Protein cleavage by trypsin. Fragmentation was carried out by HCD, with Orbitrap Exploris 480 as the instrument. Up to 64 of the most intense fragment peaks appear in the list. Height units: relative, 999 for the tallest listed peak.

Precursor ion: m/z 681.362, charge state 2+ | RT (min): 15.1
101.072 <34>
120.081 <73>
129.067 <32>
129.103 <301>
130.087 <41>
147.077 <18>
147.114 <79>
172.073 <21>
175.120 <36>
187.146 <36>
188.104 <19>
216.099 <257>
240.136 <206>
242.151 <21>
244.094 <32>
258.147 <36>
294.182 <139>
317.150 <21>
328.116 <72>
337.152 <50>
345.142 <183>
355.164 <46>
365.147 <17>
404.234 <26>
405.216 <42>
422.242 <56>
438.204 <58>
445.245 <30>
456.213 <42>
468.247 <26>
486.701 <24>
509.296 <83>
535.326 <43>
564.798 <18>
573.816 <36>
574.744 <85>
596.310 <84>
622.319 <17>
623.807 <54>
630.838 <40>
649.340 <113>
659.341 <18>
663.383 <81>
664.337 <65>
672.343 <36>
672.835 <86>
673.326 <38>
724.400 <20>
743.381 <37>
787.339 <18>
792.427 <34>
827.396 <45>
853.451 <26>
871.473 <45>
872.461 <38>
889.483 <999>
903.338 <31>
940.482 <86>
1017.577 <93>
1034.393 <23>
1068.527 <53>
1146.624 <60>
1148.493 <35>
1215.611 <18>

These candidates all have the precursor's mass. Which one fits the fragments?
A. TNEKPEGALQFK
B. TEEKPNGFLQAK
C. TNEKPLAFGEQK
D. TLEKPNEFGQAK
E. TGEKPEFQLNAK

Option A. Number of matched b and y ions: 19 for A, 4 for B, 12 for C, 3 for D and 3 for E.

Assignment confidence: 99%
Marked peaks:
101.072 imm(Q)
120.081 imm(F)
129.067 int(GA)
129.103 y1-H2O
130.087 y1-NH3
147.114 y1
188.104 a2
216.099 b2
240.136 int(EK-H2O)
242.151 int(LQ)
244.094 int(NE)
258.147 int(EK)
294.182 y2
317.150 a3
328.116 b3-NH3
345.142 b3
355.164 int(PEGA)
404.234 y3-H2O
405.216 y3-NH3
422.242 y3
445.245 y8 2+
456.213 b4-NH3
468.247 int(PEGAL)
509.296 y9 2+
535.326 y4
573.816 y10 2+
596.310 int(PEGALQ)
622.319 y11-NH3 2+
630.838 y11 2+
663.383 y6
792.427 y7
827.396 b8
871.473 y8-H2O
872.461 y8-NH3
889.483 y8
940.482 b9
1017.577 y9
1068.527 b10
1146.624 y10
1215.611 b11